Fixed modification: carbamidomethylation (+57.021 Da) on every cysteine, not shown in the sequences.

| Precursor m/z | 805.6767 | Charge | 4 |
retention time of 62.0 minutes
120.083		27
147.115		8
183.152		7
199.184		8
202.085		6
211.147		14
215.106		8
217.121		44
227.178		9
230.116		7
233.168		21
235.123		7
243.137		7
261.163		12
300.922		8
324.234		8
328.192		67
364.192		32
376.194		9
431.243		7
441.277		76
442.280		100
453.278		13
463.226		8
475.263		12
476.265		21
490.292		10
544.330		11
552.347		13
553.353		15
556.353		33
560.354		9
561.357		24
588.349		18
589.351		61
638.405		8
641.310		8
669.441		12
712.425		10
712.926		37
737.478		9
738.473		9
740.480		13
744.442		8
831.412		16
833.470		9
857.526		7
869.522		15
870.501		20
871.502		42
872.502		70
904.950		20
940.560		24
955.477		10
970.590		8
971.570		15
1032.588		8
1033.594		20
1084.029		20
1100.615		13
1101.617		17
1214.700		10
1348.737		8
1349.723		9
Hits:
1) HPETNEVMIRPDELFTQEIAEAIPAAGIK: highly likely, 90%
Formula: C142H227N37O46S | Calculated monoisotopic mass: 3218.6282 Da | Matched intensity: 17% | Cleavages seen: 11 of 28 | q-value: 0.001 | Protein match: DNA-directed RNA polymerase subunit beta' (rpoC, P77839) | Location: 854-882 | Precursor neutral mass: 3218.678 Da
Assigned peaks: 120.08 imm. F; 147.12 y1; 235.12 b2; 556.35 y6; 669.44 y7; 740.48 y8; 831.41 b14^2; 869.52 y9; 904.95 b15^2; 940.56 y10; 955.48 b16^2; 1084.03 b18^2

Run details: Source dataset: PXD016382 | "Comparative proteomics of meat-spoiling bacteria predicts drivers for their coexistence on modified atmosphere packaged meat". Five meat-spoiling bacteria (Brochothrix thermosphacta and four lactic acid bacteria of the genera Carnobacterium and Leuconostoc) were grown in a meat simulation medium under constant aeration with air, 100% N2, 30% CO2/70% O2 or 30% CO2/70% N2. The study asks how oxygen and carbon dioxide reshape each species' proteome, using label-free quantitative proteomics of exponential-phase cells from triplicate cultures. The protease here was trypsin. Data were collected with HCD fragmentation on Q Exactive HF-X.